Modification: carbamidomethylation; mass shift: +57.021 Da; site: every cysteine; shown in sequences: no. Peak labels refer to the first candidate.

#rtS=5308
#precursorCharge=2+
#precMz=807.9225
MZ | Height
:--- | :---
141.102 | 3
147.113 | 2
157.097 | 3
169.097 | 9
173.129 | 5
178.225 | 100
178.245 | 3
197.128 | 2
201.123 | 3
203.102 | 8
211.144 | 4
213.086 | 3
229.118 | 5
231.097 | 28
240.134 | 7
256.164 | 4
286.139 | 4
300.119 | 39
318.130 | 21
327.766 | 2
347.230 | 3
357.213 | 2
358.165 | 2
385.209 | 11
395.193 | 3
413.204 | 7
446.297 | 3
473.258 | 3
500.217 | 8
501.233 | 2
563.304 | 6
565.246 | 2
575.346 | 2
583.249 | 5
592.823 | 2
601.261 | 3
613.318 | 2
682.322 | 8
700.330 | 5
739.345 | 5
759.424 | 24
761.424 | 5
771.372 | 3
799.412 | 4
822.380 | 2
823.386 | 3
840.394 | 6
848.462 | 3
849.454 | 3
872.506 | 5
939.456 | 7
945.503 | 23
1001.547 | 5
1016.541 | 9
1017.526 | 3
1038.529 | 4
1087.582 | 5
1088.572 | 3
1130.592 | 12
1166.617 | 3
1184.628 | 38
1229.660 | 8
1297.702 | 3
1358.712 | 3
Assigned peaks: y1+ +K at 147.113; y4+ +TVV at 446.297; y5+ +E at 575.346; y6+ +W at 761.424; y7+ +S at 848.462; y8+ +P at 945.503; y8++ at 473.258; y9+ +A at 1016.541; y10+ +A at 1087.582; y11+ +P at 1184.628; y11++ at 592.823; y12+ +I at 1297.702; b2+ +TE at 231.097; b3+ +S at 318.130; y11-H2O+ at 1166.617; b2-H2O+ at 213.086; b3-H2O+ at 300.119; b4-H2O+ at 413.204; a2+ at 203.102; p-NH3++ at 799.412; internal-PA-CO at 141.102; internal-PA at 169.097; internal-SI-CO at 173.129; internal-SI at 201.123; internal-IP at 211.144; internal-PAA at 240.134; internal-PSWE at 500.217; internal-PSWET at 601.261; internal-PSWETV at 700.330
Call: TESIPAAPSWETVVK (very strong)
Mods: none; Formula: C73H115N17O24; Monoisotopic mass: 1613.8301 Da; Intensity explained: 50%; Backbone bonds with an ion: 11 of 14; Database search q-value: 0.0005; Precursor neutral mass: 1613.830 Da; Stretches of unproven order: T1-E2, T12-V14

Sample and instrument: The sample analysed here came from Arabidopsis thaliana. Enzyme used for proteolysis: trypsin. Fragmentation method: HCD.